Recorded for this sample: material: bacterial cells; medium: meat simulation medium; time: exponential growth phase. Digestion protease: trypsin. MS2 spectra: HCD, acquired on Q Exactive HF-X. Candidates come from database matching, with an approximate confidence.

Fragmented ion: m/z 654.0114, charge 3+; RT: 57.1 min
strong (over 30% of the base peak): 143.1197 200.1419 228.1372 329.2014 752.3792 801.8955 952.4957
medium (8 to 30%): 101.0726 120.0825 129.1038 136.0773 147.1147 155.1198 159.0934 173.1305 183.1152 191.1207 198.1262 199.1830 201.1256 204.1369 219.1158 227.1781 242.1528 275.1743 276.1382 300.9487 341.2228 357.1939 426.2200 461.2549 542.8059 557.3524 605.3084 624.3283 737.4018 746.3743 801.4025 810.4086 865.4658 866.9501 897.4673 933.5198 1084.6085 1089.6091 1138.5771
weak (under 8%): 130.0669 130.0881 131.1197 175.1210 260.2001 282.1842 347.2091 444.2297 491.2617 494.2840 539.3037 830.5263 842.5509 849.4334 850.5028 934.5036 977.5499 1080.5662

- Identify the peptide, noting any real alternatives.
  1. NLLQEDYPHILYWAGK (0.99)

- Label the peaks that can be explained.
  {"imm(Q)": 101.0726, "y1-H2O": 129.1038, "y1-NH3": 130.0881, "imm(Y)": 136.0773, "y1": 147.1147, "imm(W)": 159.0934, "a2": 200.1419, "y2": 204.1369, "b2": 228.1372, "y3": 275.1743, "b3": 341.2228, "y4-NH3": 444.2297, "y4": 461.2549, "y8++": 494.2840, "y9++": 542.8059, "y5": 624.3283, "y6": 737.4018, "y12++": 746.3743, "y13-H2O++": 801.4025, "y13-NH3++": 801.8955, "y13++": 810.4086, "y7": 850.5028, "y14++": 866.9501, "y9": 1084.6085}